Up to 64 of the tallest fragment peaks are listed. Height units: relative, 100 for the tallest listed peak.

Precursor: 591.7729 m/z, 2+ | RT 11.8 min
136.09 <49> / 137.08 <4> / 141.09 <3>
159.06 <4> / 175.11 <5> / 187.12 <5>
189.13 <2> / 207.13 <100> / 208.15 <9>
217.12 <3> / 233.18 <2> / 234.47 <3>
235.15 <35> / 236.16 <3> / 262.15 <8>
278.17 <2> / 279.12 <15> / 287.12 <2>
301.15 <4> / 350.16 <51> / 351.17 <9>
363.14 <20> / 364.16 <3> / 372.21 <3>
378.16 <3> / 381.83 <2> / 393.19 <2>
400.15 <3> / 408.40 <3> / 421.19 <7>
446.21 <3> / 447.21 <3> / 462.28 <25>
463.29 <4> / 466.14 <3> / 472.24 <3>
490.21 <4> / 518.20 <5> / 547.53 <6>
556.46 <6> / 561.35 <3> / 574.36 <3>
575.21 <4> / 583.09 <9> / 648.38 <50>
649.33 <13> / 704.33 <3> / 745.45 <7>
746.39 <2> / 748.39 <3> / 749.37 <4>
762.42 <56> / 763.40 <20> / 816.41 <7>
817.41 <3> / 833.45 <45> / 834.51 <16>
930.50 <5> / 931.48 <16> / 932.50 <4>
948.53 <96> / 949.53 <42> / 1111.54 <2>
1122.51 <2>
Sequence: AYDANGEVTSR
Confidence: 99%
Alternative assignments: none
Mods: none | Elemental formula: C48H75N15O20 | Calculated mass: 1181.5313 Da | Precursor error: -0.0 ppm | Explained intensity: 87% | Cleavages seen: 9 of 10 | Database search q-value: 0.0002 | Species: Ruminiclostridium cellulolyticum | Neutral mass: 1181.531 Da | Residues whose order the peaks leave open: G6-E7
Peaks accounted for:
* 207.13 = a2
* 948.53 = y9
* 762.42 = y7
* 350.16 = b3
* 648.38 = y6
* 136.09 = imm. Y
* 833.45 = y8
* 949.53 = y9 13C
* 235.15 = b2
* 462.28 = y4
* 363.14 = y3
* 763.40 = y7 13C
* 834.51 = y8 13C
* 931.48 = y9-NH3
* 649.33 = y6 13C
* 583.09 = p-H2O++
* 351.17 = b3 13C
* 262.15 = y2
* 816.41 = y8-NH3
* 745.45 = y7-NH3
* 421.19 = b4
* 556.46 = y10++
* 175.11 = y1
* 930.50 = y9-H2O
* 518.20 = b5-NH3
* 463.29 = y4 13C
* 932.50 = y9-NH3 13C
* 575.21 = b6-NH3
* 364.16 = y3 13C
* 817.41 = y8-NH3 13C
* 217.12 = b2-H2O
* 704.33 = b7-NH3
* 393.19 = a4
* 381.83 = y7++
* 746.39 = y7-NH3 13C
* 1111.54 = y10

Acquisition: Sample details: organism: Ruminiclostridium cellulolyticum + Desulfovibrio vulgaris + Methanospirillum hungatei + Methanosaeta concilii; strain: H10 + Hildenborough + JF-1 + GP6; material: cells (quad-culture cell pellet); medium: modified VM medium with 10 g/L cellulose. The digestion used trypsin. Note that the data were acquired on LTQ Orbitrap Elite with HCD fragmentation. The fragment scans are low resolution (about ±0.5 m/z).